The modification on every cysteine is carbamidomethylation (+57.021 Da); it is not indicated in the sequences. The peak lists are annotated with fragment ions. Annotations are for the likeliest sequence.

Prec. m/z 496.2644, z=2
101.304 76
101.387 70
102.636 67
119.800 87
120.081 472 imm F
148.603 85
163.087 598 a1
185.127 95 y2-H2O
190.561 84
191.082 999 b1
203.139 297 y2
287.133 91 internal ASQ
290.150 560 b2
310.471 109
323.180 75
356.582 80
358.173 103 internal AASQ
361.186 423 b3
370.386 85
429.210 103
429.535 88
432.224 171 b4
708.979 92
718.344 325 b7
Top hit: (+43.01)-FVAASQAALA
Confidence in the match: 90%
Chemical formula: C44H70N12O14 | Precursor mass error: +0.8 ppm | Share of listed intensity explained: 79% | Backbone bonds with an ion: 6 of 9 | Measured neutral mass: 990.514 Da | Order not fixed by the main ion series: S5-A7, L9-A10

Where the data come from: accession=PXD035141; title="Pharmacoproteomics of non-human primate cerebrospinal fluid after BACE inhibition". Sample species: Macaca mulatta. Experimental condition: material: cerebrospinal fluid. The protein sample was treated with trypsin for digestion. MS/MS on Q Exactive, fragmentation by HCD.